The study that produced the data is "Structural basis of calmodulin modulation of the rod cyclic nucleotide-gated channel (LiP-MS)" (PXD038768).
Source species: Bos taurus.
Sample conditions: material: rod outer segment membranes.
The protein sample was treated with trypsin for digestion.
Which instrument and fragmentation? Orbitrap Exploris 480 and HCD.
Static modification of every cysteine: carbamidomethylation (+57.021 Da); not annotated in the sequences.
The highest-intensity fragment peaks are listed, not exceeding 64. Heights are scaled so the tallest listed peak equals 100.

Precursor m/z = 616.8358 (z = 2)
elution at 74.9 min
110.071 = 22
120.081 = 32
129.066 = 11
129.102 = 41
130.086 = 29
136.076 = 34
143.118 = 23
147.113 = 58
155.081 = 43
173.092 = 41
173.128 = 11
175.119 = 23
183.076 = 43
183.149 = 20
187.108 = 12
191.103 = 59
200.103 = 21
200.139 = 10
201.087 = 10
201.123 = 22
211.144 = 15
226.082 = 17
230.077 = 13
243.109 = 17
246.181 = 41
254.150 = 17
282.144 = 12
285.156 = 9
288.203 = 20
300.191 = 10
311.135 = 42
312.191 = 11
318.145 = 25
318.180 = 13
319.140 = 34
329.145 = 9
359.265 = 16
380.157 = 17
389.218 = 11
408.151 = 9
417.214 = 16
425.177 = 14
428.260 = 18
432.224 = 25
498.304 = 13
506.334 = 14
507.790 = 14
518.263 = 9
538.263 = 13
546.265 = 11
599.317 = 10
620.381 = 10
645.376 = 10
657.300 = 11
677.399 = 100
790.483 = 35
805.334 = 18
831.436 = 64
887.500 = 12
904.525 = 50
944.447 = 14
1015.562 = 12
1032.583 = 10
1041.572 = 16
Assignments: y1 +K (147.113), y2 +V (246.181), y3 +I (359.265), y4 +F (506.334), y5 +N (620.381), y6 +G (677.399), y7 +L (790.483), y8 +N (904.525), y9 +Q (1032.583), b2 +EA (201.087), b3 +Q (329.145), y1-H2O (129.102), y1-NH3 (130.086), y8-NH3 (887.500), y9-NH3 (1015.562), b2-H2O (183.076), b3-H2O (311.135), b4-H2O (425.177), b5-H2O (538.263), a2 (173.092), int(AQ) (200.103), int(QN) (243.109), int(NLG) (285.156), int(GNF) (319.140), int(LGNF) (432.224), immonium F (120.081)
Leading candidate: EAQNLGNFIVK
How sure: 99%
Modifications: none
Calculated mass: 1231.6561 Da
Share of listed intensity explained: 51%
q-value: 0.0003
From protein: Regulator of G-protein signaling 9 (RGS9, O46469)
Taxon: Bos taurus
Observed mass: 1231.657 Da
Termini: one end was not made by the enzyme
Residues whose order the peaks leave open: E1-A2